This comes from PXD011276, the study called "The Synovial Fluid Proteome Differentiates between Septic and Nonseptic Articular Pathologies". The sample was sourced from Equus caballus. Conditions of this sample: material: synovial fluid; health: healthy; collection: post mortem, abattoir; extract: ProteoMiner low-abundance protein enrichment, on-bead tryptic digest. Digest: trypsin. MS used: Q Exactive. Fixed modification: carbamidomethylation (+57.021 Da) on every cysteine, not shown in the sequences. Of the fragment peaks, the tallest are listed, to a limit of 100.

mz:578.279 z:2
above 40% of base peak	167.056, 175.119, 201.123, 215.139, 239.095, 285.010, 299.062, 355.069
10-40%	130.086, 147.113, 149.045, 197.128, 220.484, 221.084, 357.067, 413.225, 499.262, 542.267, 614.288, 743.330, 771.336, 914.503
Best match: DLRNDEHTR
P(correct): 99%
PTMs: none
Bonds covered: 5 of 8
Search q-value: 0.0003
Stretches of unproven order: D1-R3, H7-T8
Marked peaks: [(175.119, "y1"), (201.123, "a2"), (413.225, "y3"), (499.262, "b4"), (542.267, "y4"), (614.288, "b5"), (743.330, "b6"), (771.336, "y6")]